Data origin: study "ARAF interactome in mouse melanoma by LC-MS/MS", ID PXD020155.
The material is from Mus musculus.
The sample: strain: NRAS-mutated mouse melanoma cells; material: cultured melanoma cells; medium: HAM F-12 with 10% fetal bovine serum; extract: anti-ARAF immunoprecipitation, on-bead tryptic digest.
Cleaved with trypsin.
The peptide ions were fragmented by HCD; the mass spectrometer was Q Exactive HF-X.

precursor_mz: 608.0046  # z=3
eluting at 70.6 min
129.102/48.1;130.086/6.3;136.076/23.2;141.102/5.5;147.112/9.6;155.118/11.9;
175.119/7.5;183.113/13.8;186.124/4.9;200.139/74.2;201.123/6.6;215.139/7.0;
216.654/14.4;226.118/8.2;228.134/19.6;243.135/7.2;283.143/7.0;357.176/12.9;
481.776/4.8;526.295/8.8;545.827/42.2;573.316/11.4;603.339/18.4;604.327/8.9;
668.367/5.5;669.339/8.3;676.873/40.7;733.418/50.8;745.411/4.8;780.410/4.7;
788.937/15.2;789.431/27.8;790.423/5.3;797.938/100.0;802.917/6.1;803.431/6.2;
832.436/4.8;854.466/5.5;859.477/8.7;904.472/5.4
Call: NIELFDKLSLRFNGR, 0.99
Modified residues: none
Mass error: +1.2 ppm
Bond coverage: 7 of 14
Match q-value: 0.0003
Order not shown by the fragments: N1-I2, L8-G14
Explained peaks:
m/z 797.938: y13++
m/z 200.139: a2
m/z 733.418: y12++
m/z 545.827: y9++
m/z 676.873: y11++
m/z 789.431: y13-NH3++
m/z 228.134: b2
m/z 603.339: y10++
m/z 788.937: y13-H2O++
m/z 183.113: internal LS-H2O
m/z 357.176: b3
m/z 175.119: y1
m/z 243.135: internal IE
m/z 215.139: internal IE-CO
m/z 201.123: internal LS
m/z 668.367: y11-NH3++
m/z 745.411: y6-NH3
m/z 832.436: y7-NH3
m/z 481.776: y8++